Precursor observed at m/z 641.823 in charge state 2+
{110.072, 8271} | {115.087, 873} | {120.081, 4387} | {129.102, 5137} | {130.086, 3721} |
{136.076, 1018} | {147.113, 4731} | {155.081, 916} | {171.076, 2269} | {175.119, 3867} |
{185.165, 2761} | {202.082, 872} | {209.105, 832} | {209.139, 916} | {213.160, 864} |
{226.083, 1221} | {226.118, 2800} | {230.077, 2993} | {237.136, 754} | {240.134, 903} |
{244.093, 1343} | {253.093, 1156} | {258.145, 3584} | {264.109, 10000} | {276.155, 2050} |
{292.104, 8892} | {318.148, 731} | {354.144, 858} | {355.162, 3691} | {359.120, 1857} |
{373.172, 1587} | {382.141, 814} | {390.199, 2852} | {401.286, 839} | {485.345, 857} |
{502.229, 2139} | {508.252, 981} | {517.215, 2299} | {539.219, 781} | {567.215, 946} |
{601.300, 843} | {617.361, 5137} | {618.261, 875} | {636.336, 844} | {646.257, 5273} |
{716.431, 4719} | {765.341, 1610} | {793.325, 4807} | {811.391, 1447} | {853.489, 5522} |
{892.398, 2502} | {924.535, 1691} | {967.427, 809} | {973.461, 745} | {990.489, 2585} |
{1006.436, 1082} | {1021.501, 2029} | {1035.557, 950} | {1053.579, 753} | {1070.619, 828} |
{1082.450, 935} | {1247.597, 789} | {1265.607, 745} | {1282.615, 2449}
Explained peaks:
ion	m/z
immonium H	110.072
y1	175.119
a2	202.082
b2	230.077
b3	359.120
y3	401.286
a5	539.219
b5	567.215
y5	617.361
y6	716.431
y7	853.489
y9-H2O	1035.557
Likeliest peptide: NDEAHVSEIIR - very high, 99%
Elemental formula: C53H87N17O20
Cleavages seen: 7 of 10
Measured neutral mass: 1281.631 Da
Residues the ladder does not order: N1-D2, S7-E8

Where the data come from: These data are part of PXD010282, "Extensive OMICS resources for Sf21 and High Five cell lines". The study covers Spodoptera frugiperda and Trichoplusia ni. Conditions of this sample: strain: Sf21; material: cells; extract: tryptic peptides, high pH reversed-phase prefractionated; method: MaxQuant Andromeda peak list, HCD FTMS. Proteins were cut into peptides with trypsin. Fragment m/z values are singly charged equivalents where a charge could be assigned, and as recorded otherwise.